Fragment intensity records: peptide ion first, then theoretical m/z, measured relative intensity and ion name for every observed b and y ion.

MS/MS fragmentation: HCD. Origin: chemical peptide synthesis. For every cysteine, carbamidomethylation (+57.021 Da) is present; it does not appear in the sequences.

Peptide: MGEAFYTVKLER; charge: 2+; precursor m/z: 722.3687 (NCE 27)
175.119 161 y1
189.069 200 b2
304.162 84 y2
318.112 425 b3
373.232 22 y6^2
389.149 360 b4
417.246 189 y3
454.764 82 y7^2
528.298 242 y8^2
536.217 157 b5
545.341 301 y4
563.816 475 y9^2
628.338 269 y10^2
644.409 228 y5
656.848 496 y11^2
699.281 67 b6
745.457 775 y6
800.328 25 b7
899.397 24 b8
908.520 999 y7
1027.492 10 b9
1055.588 626 y8
1126.625 256 y9
1140.576 38 b10
1255.668 54 y10
1269.618 54 b11
1312.690 119 y11

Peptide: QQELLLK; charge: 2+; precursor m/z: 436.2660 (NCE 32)
147.113 999 y1
257.124 40 b2
260.197 886 y2
373.281 375 y3
486.365 149 y4
615.408 226 y5

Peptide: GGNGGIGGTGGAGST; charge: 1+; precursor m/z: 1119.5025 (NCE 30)
120.066 12 y1
207.098 46 y2
229.093 112 b3
264.119 23 y3
286.115 78 b4
335.156 91 y4
343.136 137 b5
392.178 128 y5
449.199 281 y6
456.220 107 b6
513.242 67 b7
550.247 332 y7
570.263 66 b8
607.268 354 y8
664.290 999 y9
671.311 153 b9
728.332 92 b10
777.374 195 y10
785.354 112 b11
834.395 132 y11
856.391 191 b12
891.417 185 y12
913.412 80 b13
1000.444 97 b14
1005.460 27 y13

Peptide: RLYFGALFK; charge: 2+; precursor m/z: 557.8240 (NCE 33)
147.113 999 y1
294.181 633 y2
407.265 97 y3
637.346 119 b5
708.383 801 b6
821.467 988 b7
968.535 325 b8

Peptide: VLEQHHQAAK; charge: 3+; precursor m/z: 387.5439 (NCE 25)
147.113 163 y1
213.160 110 b2
346.185 227 y6^2
410.215 104 y7^2
474.736 715 y8^2
531.278 999 y9^2
554.305 100 y5
691.363 155 y6
819.422 78 y7

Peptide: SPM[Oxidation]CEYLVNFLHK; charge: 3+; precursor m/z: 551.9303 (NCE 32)
147.113 98 y1
185.092 68 b2
272.666 23 y4^2
284.172 488 y2
329.687 95 y5^2
332.127 26 b3
379.221 134 y6^2
397.256 186 y3
435.763 40 y7^2
492.158 82 b4
517.295 15 y8^2
544.324 289 y4
581.816 11 y9^2
621.201 619 b5
658.367 999 y5
661.832 28 y10^2
735.349 37 y11^2
757.436 675 y6
783.876 17 y12^2
784.264 644 b6
870.520 153 y7
897.348 238 b7
996.417 29 b8
1033.583 54 y8
1110.459 16 b9
1162.625 14 y9
1257.528 5 b10
1322.656 7 y10

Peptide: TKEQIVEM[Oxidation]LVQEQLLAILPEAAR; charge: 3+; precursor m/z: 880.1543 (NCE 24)
175.119 15 y1
230.150 42 b2
246.156 17 y2
272.148 20 y5^2
317.193 27 y3
328.690 9 y6^2
359.193 11 b3
385.232 8 y7^2
446.236 12 y4
477.293 18 y9^2
487.251 34 b4
488.244 29 b8^2
543.289 999 y5
544.786 33 b9^2
594.321 23 b10^2
597.864 15 y11^2
600.335 88 b5
656.373 656 y6
658.350 36 b11^2
662.385 10 y12^2
699.404 108 b6
722.871 94 b12^2
726.414 20 y13^2
769.457 733 y7
775.949 4 y14^2
786.901 324 b13^2
828.446 46 b7
840.494 910 y8
843.443 436 b14^2
899.985 177 b15^2
935.503 332 b16^2
953.578 633 y9
970.530 14 y17^2
975.482 34 b8
992.045 159 b17^2
1048.587 46 b18^2
1066.662 160 y10
1088.566 64 b9
1161.635 4 b20^2
1187.634 112 b10
1194.720 52 y11
1315.693 39 b11
1323.763 33 y12
1444.735 31 b12
1451.822 25 y13
1572.794 17 b13
1685.878 10 b14

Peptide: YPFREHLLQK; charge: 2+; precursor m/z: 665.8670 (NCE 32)
147.113 999 y1
275.171 595 y2
388.255 134 y3
415.701 141 b6^2
472.243 395 b7^2
528.785 225 b8^2
592.814 226 b9^2
638.398 141 y5
830.394 188 b6
943.478 152 b7
1056.562 308 b8